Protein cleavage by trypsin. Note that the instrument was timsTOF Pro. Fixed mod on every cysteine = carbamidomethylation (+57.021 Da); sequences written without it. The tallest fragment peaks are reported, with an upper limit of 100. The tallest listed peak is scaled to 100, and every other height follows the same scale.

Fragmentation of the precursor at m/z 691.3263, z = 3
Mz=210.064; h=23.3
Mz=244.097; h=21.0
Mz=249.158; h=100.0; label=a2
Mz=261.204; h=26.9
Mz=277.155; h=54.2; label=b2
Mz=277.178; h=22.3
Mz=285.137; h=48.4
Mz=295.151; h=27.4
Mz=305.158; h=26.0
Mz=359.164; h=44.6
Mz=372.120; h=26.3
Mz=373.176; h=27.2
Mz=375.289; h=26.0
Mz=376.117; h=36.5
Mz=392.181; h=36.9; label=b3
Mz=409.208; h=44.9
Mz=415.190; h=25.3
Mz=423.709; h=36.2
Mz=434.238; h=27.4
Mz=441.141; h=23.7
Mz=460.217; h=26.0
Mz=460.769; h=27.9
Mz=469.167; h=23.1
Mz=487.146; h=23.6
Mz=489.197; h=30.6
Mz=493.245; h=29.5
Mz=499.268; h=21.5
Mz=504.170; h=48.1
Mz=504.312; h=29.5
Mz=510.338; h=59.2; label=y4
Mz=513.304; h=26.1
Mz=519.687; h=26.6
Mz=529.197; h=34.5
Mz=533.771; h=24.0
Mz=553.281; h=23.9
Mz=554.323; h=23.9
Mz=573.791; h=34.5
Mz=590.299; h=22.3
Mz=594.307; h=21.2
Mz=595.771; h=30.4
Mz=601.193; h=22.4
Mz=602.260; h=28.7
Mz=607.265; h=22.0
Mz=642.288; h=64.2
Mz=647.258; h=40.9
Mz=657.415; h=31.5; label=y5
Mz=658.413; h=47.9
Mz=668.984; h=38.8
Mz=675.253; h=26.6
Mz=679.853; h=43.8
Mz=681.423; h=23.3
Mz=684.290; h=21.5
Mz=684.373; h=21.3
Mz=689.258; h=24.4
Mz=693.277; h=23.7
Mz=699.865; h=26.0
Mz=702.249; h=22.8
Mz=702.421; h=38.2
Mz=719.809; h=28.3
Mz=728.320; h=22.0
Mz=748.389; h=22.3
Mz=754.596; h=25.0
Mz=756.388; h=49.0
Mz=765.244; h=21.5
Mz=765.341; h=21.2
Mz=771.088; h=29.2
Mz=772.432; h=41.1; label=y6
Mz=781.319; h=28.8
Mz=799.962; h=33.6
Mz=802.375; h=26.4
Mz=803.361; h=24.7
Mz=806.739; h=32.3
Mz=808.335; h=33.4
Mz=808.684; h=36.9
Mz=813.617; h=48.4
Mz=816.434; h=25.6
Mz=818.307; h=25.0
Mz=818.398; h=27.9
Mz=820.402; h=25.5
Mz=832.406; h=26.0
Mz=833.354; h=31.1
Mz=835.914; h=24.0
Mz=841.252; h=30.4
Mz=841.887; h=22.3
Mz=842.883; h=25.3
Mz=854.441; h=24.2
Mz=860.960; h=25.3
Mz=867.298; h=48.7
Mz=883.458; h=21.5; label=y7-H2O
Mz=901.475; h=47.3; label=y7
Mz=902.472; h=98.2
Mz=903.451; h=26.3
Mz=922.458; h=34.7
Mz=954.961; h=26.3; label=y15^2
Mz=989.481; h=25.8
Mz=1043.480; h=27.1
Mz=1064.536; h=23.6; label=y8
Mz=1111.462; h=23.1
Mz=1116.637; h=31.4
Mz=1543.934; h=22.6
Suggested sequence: YLDQMEDLYEDFHIIK
Confidence: good
Calculated mass: 2070.9608 Da | Precursor mass error: -1.8 ppm | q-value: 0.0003 | Precursor neutral mass: 2070.957 Da